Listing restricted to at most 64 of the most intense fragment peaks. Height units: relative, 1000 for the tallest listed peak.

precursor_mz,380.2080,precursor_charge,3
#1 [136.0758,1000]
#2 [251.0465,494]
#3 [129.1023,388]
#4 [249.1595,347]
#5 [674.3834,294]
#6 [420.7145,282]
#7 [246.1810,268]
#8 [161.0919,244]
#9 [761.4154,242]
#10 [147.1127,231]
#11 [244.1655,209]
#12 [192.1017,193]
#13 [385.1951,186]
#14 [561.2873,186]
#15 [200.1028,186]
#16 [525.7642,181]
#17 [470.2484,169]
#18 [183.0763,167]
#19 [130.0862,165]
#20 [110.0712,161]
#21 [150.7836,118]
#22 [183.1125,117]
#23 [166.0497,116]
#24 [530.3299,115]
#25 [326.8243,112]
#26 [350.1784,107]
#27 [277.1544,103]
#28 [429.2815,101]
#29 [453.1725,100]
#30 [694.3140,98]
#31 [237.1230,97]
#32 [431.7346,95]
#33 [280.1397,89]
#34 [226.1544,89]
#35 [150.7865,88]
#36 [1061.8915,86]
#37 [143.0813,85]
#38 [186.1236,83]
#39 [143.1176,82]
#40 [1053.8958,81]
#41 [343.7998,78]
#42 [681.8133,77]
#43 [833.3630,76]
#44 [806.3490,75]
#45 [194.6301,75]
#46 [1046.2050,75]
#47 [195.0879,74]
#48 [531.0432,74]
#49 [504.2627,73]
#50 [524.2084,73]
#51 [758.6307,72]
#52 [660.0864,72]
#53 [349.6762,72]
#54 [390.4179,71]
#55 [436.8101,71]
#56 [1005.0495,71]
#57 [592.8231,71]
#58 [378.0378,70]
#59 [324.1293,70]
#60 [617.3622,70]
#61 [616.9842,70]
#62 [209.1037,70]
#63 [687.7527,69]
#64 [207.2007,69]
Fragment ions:
147.1127 y(1) +K
244.1655 y(2) +P
429.2815 y(4) +GK
530.3299 y(5) +T
617.3622 y(6) +S
674.3834 y(7) +G
761.4154 y(8) +S
431.7346 y(9)(2+) +T
277.1544 b(2) +LY
129.1023 y(1)-18
130.0862 y(1)-17
226.1544 y(2)-18
504.2627 y(10)-18(2+)
249.1595 a(2)
136.0758 Y immonium
Candidates: {"LYTSGSTGKPK": "99%"}
Mods: none | Elemental formula: C50H83N13O17 | Theoretical neutral mass: 1137.6030 Da | Matched intensity: 38% | Backbone bonds with an ion: 8 of 10 | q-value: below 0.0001 | Neutral mass: 1137.602 Da

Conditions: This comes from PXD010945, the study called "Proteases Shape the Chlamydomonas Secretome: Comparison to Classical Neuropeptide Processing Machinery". Biological source: Chlamydomonas reinhardtii. Sample details: material: soluble secretome of mating gametes; extract: SDS-PAGE gel slice, tryptic digest. Enzyme: trypsin. Recorded on Orbitrap Fusion.